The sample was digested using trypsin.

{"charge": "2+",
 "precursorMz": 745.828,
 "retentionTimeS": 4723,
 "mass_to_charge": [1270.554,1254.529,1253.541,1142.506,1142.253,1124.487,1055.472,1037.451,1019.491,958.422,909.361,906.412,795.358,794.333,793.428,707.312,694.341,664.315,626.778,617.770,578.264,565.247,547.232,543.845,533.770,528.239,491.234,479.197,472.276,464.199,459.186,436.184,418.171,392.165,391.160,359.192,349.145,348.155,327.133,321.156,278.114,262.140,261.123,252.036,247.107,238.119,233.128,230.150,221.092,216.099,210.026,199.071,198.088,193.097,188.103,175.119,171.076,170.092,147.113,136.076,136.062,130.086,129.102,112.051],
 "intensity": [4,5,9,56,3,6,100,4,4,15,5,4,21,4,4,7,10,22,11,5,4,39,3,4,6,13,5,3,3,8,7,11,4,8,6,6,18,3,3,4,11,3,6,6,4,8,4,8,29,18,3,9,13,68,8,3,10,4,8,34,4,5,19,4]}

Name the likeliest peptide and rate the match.
GYQSPYMVTDSDK [99%]

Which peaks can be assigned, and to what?
147.113 → y1
262.140 → y2
464.199 → y4
565.247 → y5
664.315 → y6
795.358 → y7
958.422 → y8
1055.472 → y9
528.239 → y9^2+
1142.506 → y10
1270.554 → y11
221.092 → b2
436.184 → b4
129.102 → y1-18
130.086 → y1-17
547.232 → y5-18
1253.541 → y11-17
626.778 → y11-18^2+
418.171 → b4-18
193.097 → a2
321.156 → a3
188.103 → internal-QS-28
198.088 → internal-QS-18
216.099 → internal-QS
233.128 → internal-PY-28
261.123 → internal-PY
348.155 → internal-SPY
392.165 → internal-PYM
479.197 → internal-SPYM
491.234 → internal-PYMV
707.312 → internal-PYMVTD
136.076 → Imm-Y

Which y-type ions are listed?
y1, y2, y4, y5, y6, y7, y8, y9, y10 and y11.

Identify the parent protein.
Chaperonin GroEL (groEL, Q08854), residues 197 to 209; the same sequence is also encoded elsewhere (other genes: 7).